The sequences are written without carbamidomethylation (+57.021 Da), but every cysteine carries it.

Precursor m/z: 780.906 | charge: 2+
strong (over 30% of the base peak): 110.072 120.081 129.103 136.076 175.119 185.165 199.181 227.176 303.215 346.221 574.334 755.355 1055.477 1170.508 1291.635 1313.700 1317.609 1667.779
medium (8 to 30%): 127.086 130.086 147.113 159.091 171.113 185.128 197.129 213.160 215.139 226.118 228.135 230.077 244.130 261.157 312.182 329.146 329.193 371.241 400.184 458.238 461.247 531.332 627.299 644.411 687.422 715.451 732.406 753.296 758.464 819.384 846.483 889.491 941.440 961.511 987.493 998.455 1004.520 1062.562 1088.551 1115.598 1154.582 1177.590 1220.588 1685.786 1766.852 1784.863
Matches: {"LLNDTDMAIIDK(+43.01)R": 0.90}
PTMs: carbamylation on K12
Elemental formula: C65H113N19O23S
Monoisotopic mass: 1559.7977 Da
Cleavages seen: 10 of 12
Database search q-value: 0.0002
Order not fixed by the main ion series: D4-T5
Marked peaks: 175.119 -> y1, 346.221 -> y2, 461.247 -> y3, 574.334 -> y4, 687.422 -> y5, 758.464 -> y6, 889.491 -> y7, 1004.520 -> y8, 1220.588 -> y10, 227.176 -> b2, 987.493 -> b9, 329.193 -> y2-NH3, 1088.551 -> y9-NH3, 1317.609 -> y11-NH3, 199.181 -> a2

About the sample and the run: Species of origin: Enterobacter cloacae. Experimental condition: strain: ATCC 23355; material: cell lysate; extract: streptavidin enrichment of click-labelled proteins. The digesting enzyme was trypsin. The peptides were measured on Q Exactive Plus. Fragment peaks have been charge-reduced to 1+ wherever their charge could be determined.